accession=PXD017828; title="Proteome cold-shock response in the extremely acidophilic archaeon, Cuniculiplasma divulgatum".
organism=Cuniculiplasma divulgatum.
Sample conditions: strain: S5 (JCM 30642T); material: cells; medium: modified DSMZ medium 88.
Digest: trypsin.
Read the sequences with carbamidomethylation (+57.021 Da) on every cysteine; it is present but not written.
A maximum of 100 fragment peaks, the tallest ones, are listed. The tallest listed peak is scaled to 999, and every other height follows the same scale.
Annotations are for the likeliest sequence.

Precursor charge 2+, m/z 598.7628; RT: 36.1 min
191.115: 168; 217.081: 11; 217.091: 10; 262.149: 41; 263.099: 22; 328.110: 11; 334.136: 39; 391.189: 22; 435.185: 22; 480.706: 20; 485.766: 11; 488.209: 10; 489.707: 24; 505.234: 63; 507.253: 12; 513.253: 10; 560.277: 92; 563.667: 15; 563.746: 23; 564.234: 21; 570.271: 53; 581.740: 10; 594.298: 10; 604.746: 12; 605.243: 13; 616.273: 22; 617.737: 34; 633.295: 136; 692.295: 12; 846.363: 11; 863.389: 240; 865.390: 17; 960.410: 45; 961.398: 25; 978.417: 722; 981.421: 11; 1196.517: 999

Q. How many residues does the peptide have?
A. Number of residues: 10.

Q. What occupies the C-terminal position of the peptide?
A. That is arginine (R).

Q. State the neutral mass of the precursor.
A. Multiplying (m/z − 1.00728) by 2 gives a neutral mass of 1195.511 Da.

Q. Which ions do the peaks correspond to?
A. 191.115 (a_2), 217.081 (int(DT)), 262.149 (y_2), 263.099 (int(FD)), 334.136 (b_3), 391.189 (y_3), 435.185 (b_4), 480.706 (y_8-H2O++), 488.209 (y_4-NH3), 489.707 (y_8++), 505.234 (y_4), 564.234 (b_5), 616.273 (y_5-NH3), 633.295 (y_5), 692.295 (b_6), 846.363 (y_7-NH3), 863.389 (y_7), 960.410 (y_8-H2O), 961.398 (y_8-NH3), 978.417 (y_8), 1196.517 (parent)

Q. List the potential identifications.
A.
1. AFDTEQNESR (0.99)

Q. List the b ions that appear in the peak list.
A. b3, b4, b5 and b6.